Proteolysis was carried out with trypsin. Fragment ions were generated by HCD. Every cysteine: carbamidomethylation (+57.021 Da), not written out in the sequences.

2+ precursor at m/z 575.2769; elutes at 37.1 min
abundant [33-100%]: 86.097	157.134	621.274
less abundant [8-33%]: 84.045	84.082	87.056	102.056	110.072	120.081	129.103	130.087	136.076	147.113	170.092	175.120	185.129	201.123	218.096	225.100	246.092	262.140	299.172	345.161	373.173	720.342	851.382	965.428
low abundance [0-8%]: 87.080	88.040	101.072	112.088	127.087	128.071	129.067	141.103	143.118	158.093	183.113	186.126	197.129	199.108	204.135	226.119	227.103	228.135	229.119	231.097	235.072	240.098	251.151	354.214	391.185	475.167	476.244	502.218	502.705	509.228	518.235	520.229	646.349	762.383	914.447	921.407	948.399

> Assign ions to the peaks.
157.134 (a2+); 86.097 (immonium L/I); 621.274 (y5+); 185.129 (b2+); 720.342 (y6+); 965.428 (y8+); 299.172 (b3+); 129.103 (y1-H2O+); 84.082 (immonium K-NH3); 147.113 (y1+); 851.382 (y7+); 84.045 (immonium E-H2O); 246.092 (internal NM); 262.140 (y2+); 102.056 (immonium E); 87.056 (immonium N); 218.096 (internal NM-CO); 373.173 (y3-H2O+); 130.087 (y1-NH3+); 201.123 (internal VT); 345.161 (internal NMV); 391.185 (y3+); 520.229 (y4+); 228.135 (internal IN); 948.399 (y8-NH3+); 88.040 (immonium D); 231.097 (internal TE); 502.218 (y4-H2O+); 183.113 (internal VT-H2O); 475.167 (internal TEED)

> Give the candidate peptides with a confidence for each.
AINMVTEEDK
Est. probability: 99%

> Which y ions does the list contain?
y1, y2, y3, y4, y5, y6, y7 and y8.